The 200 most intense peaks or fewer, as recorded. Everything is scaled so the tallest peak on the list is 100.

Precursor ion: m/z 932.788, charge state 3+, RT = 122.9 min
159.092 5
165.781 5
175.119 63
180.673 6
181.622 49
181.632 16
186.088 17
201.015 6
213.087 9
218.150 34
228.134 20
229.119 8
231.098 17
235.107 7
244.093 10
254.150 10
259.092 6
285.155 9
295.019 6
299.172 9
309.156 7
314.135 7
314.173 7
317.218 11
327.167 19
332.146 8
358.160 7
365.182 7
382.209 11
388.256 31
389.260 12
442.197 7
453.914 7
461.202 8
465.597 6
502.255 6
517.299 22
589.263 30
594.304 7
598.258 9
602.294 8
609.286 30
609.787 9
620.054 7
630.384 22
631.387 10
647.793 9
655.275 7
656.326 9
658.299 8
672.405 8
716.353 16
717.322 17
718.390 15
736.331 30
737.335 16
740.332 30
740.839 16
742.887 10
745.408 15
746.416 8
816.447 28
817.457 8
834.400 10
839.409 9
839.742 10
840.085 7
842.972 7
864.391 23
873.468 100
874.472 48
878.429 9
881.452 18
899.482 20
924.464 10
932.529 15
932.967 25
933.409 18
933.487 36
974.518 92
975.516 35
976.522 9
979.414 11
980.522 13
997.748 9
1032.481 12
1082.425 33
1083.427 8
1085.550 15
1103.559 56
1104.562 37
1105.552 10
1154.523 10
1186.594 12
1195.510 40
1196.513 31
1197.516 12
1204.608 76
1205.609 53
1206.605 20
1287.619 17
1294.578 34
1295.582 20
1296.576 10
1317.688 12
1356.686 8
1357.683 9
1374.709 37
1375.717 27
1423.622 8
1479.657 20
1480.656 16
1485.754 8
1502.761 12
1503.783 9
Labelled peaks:
218.15: y2 +AK
317.22: y3 +V
388.26: y4 +A
517.30: y5 +E
630.38: y6 +L
745.41: y7 +D
816.45: y8 +A
873.47: y9 +G
974.52: y10 +T
1103.56: y11 +E
1204.61: y12 +T
1317.69: y13 +L
1374.71: y14 +G
1502.76: y15 +Q
461.20: b4
589.26: b5 +Q
736.33: b6 +F
864.39: b7 +Q
979.41: b8 +D
1082.43: b9 +C
1195.51: b10 +I
1294.58: b11 +V
1479.66: b13 +QG
1085.55: y11-H2O
1186.59: y12-H2O
1357.68: y14-NH3
1485.75: y15-NH3
742.89: y15-H2O++
235.11: a2
186.09: int(QG)
213.09: int(DP)
228.13: int(VQ)
229.12: int(DL)
231.10: int(TE)
244.09: int(QD)
285.16: int(VQG)
299.17: int(QGL)
309.16: int(PTQ-H2O)
314.14: int(DPT)
314.17: int(LEA)
327.17: int(PTQ)
332.15: int(TET)
358.16: int(DLE)
442.20: int(DPTQ)
602.29: int(PTQFQ)
717.32: int(PTQFQD)
389.26: y4 M+1
631.39: y6 M+1
737.34: b6 M+1
746.42: y7 M+1
817.46: y8 M+1
874.47: y9 M+1
975.52: y10 M+1
976.52: y10 M+2
1083.43: b9 M+1
1104.56: y11 M+1
1196.51: b10 M+1
1197.52: b10 M+2
1205.61: y12 M+1
1206.61: y12 M+2
1295.58: b11 M+1
1296.58: b11 M+2
1375.72: y14 M+1
1480.66: b13 M+1
Best match: FDPTQFQDCIVQGLTETGADLEAVAK (0.99)
Modified residues: none
Theoretical neutral mass: 2795.3324 Da
Bonds covered: 21 of 25
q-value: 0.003
Measured neutral mass: 2795.342 Da
Order not fixed by the main ion series: F1-T4, A25-K26

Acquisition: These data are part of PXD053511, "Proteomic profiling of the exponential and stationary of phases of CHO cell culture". Origin (species): Cricetulus griseus. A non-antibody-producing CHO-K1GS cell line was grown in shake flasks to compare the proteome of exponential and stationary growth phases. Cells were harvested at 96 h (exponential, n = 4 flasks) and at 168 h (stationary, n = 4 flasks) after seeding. Experimental condition: strain: CHO-K1GS (non-antibody producing); material: cell pellet; medium: CD FortiCHO with 4 mM L-glutamine; treatment: cycloheximide before harvest; dose: 100 µg/ml for 5 min; time: 96 h (exponential phase). Digestion enzyme: trypsin. Note that the data were acquired on Orbitrap Eclipse with HCD fragmentation.